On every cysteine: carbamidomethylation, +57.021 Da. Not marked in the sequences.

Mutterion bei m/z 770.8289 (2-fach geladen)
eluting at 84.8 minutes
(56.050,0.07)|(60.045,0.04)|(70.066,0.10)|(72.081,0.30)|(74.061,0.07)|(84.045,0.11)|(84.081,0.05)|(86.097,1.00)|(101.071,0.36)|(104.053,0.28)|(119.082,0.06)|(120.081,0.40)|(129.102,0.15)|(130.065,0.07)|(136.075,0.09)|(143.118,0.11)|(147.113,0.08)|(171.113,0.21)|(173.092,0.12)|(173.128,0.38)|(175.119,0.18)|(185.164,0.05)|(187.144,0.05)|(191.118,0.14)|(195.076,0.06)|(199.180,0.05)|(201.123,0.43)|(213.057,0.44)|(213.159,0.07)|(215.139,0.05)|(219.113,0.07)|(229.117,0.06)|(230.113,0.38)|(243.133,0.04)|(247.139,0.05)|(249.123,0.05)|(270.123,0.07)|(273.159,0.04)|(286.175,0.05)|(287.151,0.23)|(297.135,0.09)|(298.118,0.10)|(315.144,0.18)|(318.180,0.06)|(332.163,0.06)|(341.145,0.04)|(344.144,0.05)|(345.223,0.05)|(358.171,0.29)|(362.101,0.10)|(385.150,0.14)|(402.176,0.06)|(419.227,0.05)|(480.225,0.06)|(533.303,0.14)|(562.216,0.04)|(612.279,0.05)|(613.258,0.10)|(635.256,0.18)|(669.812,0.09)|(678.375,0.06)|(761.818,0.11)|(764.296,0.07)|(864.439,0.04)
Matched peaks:
m/z 175.119: y1 +R
m/z 635.256: y5
m/z 764.296: y6 +E
m/z 315.144: b2 +QW
m/z 402.176: b3 +S
m/z 297.135: b2-18
m/z 298.118: b2-17
m/z 385.150: b3-17
m/z 612.279: b5-18
m/z 613.258: b5-17
m/z 101.071: a1
m/z 287.151: a2
m/z 761.818: precursor-18(2+)
m/z 60.045: S immonium
m/z 84.045: E-18 immonium
m/z 86.097: L/I immonium
m/z 120.081: F immonium
First choice: QWSLDFEGNCER
Confidence: probable
Calculated monoisotopic mass: 1539.6412 Da | Precursor mass error: +1.3 ppm | Share of listed intensity explained: 38% | Bonds covered: 5 of 11 | Protein: Glutamine-dependent NAD(+) synthetase (CNAG_01912, J9VV24) | Position in protein: 13-24 | Precursor neutral mass: 1539.643 Da | Residues the ladder does not order: Q1-W2, L4-F6, G8-E11

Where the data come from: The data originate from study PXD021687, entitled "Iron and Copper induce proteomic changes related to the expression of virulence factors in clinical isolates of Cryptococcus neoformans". Sample: Cryptococcus neoformans VNI. The sample: strain: clinical isolate 2807 (VNI); material: cytoplasmic protein extract of yeast cells; medium: minimal medium. The peptides result from digestion with trypsin. Instrument | Q Exactive HF.